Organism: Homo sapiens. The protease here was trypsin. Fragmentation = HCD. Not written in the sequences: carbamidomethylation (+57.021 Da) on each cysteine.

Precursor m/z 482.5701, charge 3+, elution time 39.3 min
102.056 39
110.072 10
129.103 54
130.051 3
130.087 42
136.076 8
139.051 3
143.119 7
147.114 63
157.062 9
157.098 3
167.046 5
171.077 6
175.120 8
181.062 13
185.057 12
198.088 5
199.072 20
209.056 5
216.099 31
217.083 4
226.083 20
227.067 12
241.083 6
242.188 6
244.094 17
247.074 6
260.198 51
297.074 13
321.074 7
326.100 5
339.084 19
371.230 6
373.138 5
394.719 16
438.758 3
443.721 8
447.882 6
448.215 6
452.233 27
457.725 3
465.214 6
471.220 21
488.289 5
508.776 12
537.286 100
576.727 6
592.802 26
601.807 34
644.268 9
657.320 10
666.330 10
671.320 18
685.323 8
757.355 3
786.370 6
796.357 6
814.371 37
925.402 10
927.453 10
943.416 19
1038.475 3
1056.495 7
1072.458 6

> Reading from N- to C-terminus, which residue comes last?
Residue: lysine (K).

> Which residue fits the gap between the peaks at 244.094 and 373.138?
The residue matching the gap of 129.044 is glutamate (E), residue mass 129.043.

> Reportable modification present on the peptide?
No, none to report.

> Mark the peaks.
147.114 [y1 +K] | 260.198 [y2 +I] | 394.719 [y6(2+)] | 452.233 [y7(2+) +D] | 508.776 [y8(2+) +L] | 537.286 [y9(2+) +G] | 601.807 [y10(2+) +E] | 666.330 [y11(2+) +E] | 244.094 [b2 +NE] | 373.138 [b3 +E] | 814.371 [b7] | 129.103 [y1-H2O] | 130.087 [y1-NH3] | 242.188 [y2-H2O] | 371.230 [y3-H2O] | 443.721 [y7-NH3(2+)] | 592.802 [y10-H2O(2+)] | 657.320 [y11-H2O(2+)] | 226.083 [b2-H2O] | 227.067 [b2-NH3] | 796.357 [b7-H2O] | 216.099 [a2] | 102.056 [immonium E]

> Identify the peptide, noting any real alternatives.
1. NEEGLDRNEEIK 99%

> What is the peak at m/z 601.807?
m/z 601.807 corresponds to y10(2+), i.e. the last 10 residues (EGLDRNEEIK), charge 2+.

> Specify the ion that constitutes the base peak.
m/z 537.286 represents y9(2+), namely the last 9 residues (GLDRNEEIK), charge 2+.